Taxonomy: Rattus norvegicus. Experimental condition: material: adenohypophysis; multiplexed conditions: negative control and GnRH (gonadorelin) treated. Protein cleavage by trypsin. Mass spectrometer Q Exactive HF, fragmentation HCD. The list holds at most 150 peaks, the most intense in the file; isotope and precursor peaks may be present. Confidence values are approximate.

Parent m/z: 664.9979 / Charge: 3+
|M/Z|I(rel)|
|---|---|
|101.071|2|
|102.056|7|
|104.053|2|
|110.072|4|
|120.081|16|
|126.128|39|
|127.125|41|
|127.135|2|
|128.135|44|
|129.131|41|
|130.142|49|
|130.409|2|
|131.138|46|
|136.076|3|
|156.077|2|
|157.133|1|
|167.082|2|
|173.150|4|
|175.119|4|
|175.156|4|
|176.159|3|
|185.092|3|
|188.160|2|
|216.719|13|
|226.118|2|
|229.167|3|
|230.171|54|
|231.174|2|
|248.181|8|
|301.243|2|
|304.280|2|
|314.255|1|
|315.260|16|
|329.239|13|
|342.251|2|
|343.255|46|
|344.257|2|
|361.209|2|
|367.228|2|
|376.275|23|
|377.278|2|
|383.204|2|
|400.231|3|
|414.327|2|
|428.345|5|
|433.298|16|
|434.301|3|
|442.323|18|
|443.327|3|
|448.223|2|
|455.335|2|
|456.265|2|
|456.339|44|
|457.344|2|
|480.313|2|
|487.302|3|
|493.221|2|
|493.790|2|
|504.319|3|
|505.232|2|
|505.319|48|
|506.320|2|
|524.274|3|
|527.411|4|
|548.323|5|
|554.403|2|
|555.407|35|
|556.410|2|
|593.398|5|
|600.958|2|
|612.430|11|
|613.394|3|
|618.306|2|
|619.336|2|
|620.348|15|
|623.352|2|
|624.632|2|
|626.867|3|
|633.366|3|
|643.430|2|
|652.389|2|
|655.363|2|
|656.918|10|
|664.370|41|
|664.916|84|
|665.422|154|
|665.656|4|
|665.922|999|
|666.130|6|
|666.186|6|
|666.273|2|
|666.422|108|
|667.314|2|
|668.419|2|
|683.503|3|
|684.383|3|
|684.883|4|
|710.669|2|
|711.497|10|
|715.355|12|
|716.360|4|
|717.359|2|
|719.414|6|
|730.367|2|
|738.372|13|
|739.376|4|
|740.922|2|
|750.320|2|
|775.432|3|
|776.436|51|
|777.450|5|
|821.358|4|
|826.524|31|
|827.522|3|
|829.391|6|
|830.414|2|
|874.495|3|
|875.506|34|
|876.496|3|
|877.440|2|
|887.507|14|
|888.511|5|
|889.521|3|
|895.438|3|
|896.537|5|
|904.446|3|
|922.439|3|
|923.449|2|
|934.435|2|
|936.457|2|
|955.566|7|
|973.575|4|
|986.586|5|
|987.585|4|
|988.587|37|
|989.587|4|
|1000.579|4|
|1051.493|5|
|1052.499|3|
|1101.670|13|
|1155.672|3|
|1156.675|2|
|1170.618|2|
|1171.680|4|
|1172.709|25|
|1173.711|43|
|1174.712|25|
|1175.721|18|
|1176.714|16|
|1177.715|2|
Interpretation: [TMT6plex]-MYVDPSEINPSMPQR
Match confidence: 90%
Mods: a TMT 6/10/11-plex tag on the N-terminus | Molecular formula: C83[13C]4H138N21[15N]O27S2 | Error: +3.6 ppm | Cleavages seen: 11 of 14 | Source protein: 1-phosphatidylinositol 4,5-bisphosphate phosphodiesterase gamma-2 (Plcg2, P24135) | Location: 758-772 | Taxon: Rattus norvegicus | Residues whose order the peaks leave open: P5-S6, S11-M12, P13-Q14
Fragment ions: Q immonium at 101.071, E immonium at 102.056, M immonium at 104.053, reporter at 126.128, reporter at 127.125, reporter at 127.135, reporter at 128.135, reporter at 129.131, reporter at 130.142, reporter at 131.138, Y immonium at 136.076, y1 at 175.119, intact tag at 230.171, intact tag+i at 231.174, b1 at 361.209, y3-17 at 383.204, y3 at 400.231, b2 at 524.274, y5 at 618.306, b3 at 623.352, y6 at 715.355, y6+i at 716.360, y6+2i at 717.359, b4 at 738.372, b4+i at 739.376, y7 at 829.391, b6-18 at 904.446, b6 at 922.439, b6+i at 923.449, b7 at 1051.493, b7+i at 1052.499
Probably co-isolated: [TMT6plex]-LLVGVDEK[TMT6plex] [z=2] - y1 at 376.275, b2 at 456.339, y2 at 505.319, b3 at 555.407, b4 at 612.430, y3 at 620.348, b5 at 711.497, y4 at 719.414, y5 at 776.436, b6 at 826.524, y6 at 875.506, b7 at 955.566, y7 at 988.587